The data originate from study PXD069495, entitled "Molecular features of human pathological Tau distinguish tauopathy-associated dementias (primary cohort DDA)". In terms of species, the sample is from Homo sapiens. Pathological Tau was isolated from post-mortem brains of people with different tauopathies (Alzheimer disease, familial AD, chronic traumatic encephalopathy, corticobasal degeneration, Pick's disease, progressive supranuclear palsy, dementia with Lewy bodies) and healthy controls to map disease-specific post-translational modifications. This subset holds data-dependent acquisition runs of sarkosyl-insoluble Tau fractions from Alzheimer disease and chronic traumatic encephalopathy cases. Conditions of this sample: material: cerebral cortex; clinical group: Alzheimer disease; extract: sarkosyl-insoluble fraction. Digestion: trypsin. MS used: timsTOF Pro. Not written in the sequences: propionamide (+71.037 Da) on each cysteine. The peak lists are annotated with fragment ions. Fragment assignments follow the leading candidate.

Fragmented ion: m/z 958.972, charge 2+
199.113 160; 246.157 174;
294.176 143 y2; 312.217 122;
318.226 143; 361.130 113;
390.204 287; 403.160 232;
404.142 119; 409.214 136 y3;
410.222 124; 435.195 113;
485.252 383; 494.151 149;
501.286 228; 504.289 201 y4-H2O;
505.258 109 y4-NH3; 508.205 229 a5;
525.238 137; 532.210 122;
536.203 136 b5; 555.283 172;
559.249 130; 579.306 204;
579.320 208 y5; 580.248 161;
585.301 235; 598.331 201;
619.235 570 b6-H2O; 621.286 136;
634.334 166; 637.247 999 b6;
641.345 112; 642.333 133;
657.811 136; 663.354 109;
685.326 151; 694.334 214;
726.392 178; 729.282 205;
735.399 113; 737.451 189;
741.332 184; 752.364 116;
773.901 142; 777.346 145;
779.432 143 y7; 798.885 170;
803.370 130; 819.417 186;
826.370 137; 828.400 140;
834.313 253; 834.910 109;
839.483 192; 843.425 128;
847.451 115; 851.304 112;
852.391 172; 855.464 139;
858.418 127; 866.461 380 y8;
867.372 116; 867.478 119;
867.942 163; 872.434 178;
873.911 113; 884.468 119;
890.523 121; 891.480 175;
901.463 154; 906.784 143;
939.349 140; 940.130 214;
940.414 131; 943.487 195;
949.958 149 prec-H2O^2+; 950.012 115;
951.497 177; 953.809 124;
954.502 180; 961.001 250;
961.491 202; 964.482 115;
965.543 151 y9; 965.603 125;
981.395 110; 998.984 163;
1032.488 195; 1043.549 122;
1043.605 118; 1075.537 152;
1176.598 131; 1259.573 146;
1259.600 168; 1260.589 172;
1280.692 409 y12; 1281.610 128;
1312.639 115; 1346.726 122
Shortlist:
#1 ADDSFTPAFVSTVGIDFK, 0.90
Elemental formula: C88H129N19O29; Calculated monoisotopic mass: 1915.9204 Da; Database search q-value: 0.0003; Measured neutral mass: 1915.929 Da; Cleavage: one end was not made by the enzyme